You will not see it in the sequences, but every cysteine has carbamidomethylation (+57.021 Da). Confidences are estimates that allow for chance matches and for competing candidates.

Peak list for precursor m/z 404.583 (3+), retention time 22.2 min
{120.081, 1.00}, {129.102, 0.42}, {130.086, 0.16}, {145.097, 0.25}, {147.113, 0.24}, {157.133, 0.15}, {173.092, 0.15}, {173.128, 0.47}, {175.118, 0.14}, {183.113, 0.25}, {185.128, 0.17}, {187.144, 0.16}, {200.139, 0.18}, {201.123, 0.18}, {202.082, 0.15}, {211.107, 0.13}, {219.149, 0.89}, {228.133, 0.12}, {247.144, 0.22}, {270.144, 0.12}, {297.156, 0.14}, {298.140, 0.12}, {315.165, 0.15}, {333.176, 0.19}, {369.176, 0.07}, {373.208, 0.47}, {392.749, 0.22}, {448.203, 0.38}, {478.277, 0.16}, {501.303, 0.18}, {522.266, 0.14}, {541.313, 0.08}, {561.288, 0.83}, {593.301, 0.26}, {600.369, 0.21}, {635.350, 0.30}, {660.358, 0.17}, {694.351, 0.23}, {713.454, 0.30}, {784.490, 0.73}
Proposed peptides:
1. LNSIALVKPEK 0.99
Modifications: none; Formula: C55H98N14O16; Monoisotopic mass: 1210.7285 Da; Bond coverage: 8 of 10; Species: Stylophora pistillata
What each peak is:
ion	m/z
y1	147.113
y3	373.208
y4	501.303
y5	600.369
y6	713.454
y7	784.490
y7^2	392.749
b2	228.133
b3	315.165
y1-18	129.102
y1-17	130.086
y10-17^2	541.313
b2-17	211.107
b3-18	297.156
b3-17	298.140
a2	200.139

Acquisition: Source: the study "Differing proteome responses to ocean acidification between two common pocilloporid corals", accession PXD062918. The sample was taken from Stylophora pistillata. Conditions of this sample: material: whole body tissue; treatment: seawater pCO2 ~940 ppm; time: 62 days; medium: seawater at 28 C; method: Q Exactive HF, label-free. Proteins were proteolysed with trypsin. Fragmentation was carried out by HCD.